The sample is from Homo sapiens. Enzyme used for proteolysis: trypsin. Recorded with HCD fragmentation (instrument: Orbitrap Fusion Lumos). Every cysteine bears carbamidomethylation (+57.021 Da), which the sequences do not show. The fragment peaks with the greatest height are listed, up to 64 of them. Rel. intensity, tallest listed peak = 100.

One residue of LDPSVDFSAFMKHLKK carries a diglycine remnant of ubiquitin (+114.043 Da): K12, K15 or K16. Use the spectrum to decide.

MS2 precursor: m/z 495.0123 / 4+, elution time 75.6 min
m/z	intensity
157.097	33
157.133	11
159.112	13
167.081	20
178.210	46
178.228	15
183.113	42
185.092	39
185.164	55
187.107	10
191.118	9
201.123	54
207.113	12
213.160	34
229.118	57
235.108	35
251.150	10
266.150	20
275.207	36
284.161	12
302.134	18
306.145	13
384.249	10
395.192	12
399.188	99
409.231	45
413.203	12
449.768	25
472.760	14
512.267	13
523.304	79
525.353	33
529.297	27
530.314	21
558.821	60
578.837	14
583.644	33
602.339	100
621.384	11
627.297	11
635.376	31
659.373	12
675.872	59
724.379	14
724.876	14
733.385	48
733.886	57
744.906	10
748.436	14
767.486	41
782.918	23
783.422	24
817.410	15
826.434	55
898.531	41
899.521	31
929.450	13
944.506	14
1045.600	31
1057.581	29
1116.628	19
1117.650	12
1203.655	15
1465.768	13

site: K12 | peptide: LDPSVDFSAFMK(gg)HLKK. Checked against y2 at 275.207 and y4 at 525.353: K12 fits, no fit for K15. y2 at 275.207 and y4 at 525.353 will fit K12 but will not fit K16.

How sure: 0.98
Annotated peaks:
ion	m/z
PS-CO internal	157.097
SV-CO internal	159.112
PS-H2O internal	167.081
PS internal	185.092
SV internal	187.107
a2	201.123
FS-CO internal	207.113
b2	229.118
FS internal	235.108
HL internal	251.150
PSV-H2O internal	266.150
y2	275.207
PSV internal	284.161
SVD internal	302.134
FSA internal	306.145
y5^2+	384.249
b4-H2O	395.192
DPSV internal	399.188
b4	413.203
y6^2+	449.768
b5	512.267
y7^2+	523.304
y4	525.353
y8^2+	558.821
y14^3+	583.644
y9^2+	602.339
K(gg)HLK internal	621.384
b6	627.297
y10^2+	675.872
y11-H2O^2+	724.379
y11-NH3^2+	724.876
y11^2+	733.385
y11^2+ 13C	733.886
y5	767.486
y12^2+	782.918
y12^2+ 13C	783.422
y13^2+	826.434
y6	898.531
y7	1045.600
y8	1116.628
y9	1203.655
y11	1465.768